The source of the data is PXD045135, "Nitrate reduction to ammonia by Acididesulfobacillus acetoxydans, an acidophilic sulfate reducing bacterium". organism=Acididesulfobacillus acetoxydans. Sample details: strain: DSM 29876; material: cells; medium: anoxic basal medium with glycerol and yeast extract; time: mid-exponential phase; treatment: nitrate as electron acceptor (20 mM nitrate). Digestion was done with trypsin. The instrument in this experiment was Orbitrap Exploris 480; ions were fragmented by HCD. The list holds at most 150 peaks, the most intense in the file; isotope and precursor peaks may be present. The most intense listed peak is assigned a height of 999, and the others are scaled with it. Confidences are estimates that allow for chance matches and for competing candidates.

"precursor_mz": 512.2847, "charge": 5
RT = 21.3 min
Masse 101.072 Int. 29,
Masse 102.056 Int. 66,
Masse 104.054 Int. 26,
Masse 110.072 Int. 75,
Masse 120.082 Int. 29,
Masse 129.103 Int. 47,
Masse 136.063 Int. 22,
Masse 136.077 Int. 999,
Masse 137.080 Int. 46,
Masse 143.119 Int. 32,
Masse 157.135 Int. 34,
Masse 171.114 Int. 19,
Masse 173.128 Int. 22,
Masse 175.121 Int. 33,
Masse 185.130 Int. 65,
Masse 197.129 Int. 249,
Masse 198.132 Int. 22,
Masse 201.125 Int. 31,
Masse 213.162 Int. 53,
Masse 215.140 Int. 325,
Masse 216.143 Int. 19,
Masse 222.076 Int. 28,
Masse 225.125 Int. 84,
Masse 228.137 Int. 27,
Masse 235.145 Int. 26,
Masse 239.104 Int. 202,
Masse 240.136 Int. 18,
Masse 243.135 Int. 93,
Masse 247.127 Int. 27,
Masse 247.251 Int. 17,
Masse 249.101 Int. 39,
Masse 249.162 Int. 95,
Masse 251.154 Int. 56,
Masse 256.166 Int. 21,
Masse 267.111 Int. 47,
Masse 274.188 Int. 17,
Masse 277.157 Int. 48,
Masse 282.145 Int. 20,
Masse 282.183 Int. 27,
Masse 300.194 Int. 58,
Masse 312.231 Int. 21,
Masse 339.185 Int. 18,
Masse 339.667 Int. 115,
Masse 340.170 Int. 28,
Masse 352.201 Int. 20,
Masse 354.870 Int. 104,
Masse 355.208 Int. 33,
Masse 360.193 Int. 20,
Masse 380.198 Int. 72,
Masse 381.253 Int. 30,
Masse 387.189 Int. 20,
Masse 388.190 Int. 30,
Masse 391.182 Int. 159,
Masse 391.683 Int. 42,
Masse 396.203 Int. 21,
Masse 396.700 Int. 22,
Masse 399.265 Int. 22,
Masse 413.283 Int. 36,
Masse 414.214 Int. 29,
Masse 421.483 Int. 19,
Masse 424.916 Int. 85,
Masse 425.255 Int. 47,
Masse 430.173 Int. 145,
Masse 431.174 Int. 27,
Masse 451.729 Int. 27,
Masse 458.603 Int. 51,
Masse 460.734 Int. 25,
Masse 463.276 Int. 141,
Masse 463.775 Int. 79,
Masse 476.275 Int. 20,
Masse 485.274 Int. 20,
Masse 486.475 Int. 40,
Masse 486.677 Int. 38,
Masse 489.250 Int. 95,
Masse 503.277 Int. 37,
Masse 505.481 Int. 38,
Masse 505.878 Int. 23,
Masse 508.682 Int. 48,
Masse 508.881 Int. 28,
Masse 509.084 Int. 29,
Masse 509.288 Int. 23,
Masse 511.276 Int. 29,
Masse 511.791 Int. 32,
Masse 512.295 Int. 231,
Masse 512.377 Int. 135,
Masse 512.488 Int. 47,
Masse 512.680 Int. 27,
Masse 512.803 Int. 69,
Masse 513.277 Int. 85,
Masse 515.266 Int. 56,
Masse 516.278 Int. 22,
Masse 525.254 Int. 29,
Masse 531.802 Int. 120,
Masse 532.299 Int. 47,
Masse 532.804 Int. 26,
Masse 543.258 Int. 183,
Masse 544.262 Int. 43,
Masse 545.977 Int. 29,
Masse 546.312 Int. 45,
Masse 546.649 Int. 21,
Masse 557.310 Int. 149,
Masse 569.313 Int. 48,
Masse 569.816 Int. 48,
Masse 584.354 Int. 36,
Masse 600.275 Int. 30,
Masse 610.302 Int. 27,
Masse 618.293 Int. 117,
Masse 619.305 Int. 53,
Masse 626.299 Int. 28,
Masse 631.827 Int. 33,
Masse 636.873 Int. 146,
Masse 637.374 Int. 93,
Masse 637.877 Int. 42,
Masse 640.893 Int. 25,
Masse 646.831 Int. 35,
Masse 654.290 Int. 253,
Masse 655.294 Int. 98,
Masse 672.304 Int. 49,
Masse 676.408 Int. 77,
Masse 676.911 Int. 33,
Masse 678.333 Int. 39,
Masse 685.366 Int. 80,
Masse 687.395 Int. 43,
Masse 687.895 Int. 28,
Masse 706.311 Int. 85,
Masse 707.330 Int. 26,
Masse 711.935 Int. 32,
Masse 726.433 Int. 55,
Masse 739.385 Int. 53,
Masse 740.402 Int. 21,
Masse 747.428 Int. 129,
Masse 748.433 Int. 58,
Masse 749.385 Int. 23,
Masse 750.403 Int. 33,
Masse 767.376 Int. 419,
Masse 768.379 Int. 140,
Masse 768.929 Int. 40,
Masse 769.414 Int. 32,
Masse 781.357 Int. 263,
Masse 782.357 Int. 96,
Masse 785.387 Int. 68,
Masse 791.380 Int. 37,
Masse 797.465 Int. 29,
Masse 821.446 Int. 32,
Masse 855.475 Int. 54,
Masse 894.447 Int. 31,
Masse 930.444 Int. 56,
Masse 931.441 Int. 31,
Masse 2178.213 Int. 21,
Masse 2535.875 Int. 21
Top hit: EHGRELSIVYTPLHGAGNVPVRR
P(correct): 90%
Next best: nothing close
Modified residues: none | Elemental formula: C112H181N37O32 | Calculated mass: 2556.3673 Da | Mass error: +7.7 ppm | Intensity explained: 29% | Cleavages seen: 9 of 22 | Organism: Acididesulfobacillus acetoxydans | Order taken from the database: G3-I8, P12-L13, G15-R22
Interpreted peaks: 136.077 imm(Y), 636.873 y12(2+), 463.276 y9(2+), 531.802 y10(2+), 354.870 y10(3+), 637.374 y12(2+) M+1, 424.916 y12(3+), 463.775 y9(2+) M+1, 110.072 imm(H), 102.056 a1, 300.194 int. SIV, 458.603 y13(3+), 508.682 parent-H2O(5+), 532.299 y10(2+) M+1, 425.255 y12(3+) M+1, 267.111 b2, 137.080 imm(Y) M+1, 546.312 y15(3+) M+1, 687.395 y13(2+), 637.877 y12(2+) M+2, 768.929 y14(2+), 486.475 y22(5+), 249.101 b2-H2O, 486.677 y22(5+) M+1, 791.380 b7-H2O, 355.208 y10(3+) M+1, 175.121 y1, 509.084 parent-NH3(5+) M+1, 545.977 y15(3+), 687.895 y13(2+) M+1, 508.881 parent-NH3(5+), 282.183 int. SIV-H2O, 532.804 y10(2+) M+2, 509.288 parent-NH3(5+) M+2, 546.649 y15(3+) M+2